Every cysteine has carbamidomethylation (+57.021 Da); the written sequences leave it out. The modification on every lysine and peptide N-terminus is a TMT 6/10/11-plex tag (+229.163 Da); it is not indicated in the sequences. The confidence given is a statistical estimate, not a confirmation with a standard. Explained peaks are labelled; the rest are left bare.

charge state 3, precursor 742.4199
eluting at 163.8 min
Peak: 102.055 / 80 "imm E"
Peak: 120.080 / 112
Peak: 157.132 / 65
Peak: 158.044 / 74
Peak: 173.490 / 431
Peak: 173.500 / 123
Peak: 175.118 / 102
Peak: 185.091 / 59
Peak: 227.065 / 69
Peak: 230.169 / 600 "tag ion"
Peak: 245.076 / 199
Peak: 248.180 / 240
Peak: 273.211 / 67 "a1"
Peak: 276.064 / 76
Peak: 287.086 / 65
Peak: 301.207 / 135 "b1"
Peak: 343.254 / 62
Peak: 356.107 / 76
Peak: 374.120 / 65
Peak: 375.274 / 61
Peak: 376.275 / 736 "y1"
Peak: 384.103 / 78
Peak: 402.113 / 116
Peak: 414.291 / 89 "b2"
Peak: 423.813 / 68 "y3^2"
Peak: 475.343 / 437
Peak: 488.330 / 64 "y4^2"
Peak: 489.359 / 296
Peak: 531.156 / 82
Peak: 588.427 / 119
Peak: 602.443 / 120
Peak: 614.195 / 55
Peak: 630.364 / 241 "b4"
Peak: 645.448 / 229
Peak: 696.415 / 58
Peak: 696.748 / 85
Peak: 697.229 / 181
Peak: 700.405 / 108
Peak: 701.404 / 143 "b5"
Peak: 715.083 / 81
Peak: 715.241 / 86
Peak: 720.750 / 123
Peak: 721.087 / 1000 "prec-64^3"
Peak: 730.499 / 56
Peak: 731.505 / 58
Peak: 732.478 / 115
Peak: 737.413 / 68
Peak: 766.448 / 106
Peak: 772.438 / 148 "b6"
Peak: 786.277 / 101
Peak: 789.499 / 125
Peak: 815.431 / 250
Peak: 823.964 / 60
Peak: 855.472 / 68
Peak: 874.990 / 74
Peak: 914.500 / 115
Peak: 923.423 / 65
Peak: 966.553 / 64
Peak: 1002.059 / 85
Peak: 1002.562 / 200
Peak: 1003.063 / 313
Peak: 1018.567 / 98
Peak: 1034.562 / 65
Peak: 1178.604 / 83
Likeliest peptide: AITDAAMM[+15.9949]AEELKK
Assignment confidence: low
Competing matches: AITDAAM[+15.9949]MAEELKK (low)
Further peaks fit a co-eluting peptide: LELDDVTSNM[+15.9949]EQIIK [z=3] - y2 489.359, y3 602.443, b4 700.405, y4 730.499, b5 815.431, b6 914.500

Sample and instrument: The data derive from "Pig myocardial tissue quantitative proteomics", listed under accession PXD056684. The biological material was derived from Sus scrofa domesticus. Conditions of this sample: strain: Large White; material: myocardial tissue. Peptides were produced with trypsin as the protease. The fragmentation method was HCD, and the measurements were made on Orbitrap Fusion.